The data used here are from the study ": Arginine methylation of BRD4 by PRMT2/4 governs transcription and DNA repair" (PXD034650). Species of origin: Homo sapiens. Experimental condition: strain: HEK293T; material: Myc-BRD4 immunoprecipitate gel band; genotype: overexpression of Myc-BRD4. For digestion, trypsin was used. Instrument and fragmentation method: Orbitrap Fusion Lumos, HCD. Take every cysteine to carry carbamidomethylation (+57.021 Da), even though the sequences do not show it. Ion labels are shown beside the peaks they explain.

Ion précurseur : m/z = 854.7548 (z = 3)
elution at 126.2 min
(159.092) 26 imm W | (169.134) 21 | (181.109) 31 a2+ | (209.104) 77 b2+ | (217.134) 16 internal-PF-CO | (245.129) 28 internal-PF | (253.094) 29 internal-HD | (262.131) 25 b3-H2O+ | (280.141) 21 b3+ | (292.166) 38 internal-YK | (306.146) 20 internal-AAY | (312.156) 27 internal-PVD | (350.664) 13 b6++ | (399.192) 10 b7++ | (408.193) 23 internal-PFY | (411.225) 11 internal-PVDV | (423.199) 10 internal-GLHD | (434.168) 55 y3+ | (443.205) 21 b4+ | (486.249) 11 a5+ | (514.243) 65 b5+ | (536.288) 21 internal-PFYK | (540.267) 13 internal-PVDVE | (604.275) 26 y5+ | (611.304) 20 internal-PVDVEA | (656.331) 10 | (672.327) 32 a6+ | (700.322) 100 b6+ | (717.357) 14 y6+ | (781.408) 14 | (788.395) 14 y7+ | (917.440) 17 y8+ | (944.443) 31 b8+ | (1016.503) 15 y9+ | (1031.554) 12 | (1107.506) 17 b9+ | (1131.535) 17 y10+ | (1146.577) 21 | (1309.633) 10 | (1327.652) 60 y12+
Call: HAAYAWPFYKPVDVEALGLHDY
Conf.: 0.99
Modified residues: none; Cleavages seen: 16 of 21; Protein's organism: Homo sapiens; Cleavage: one end was not made by the enzyme; Residues whose order the peaks leave open: H1-A2, P11-V12, G18-L19, H20-Y22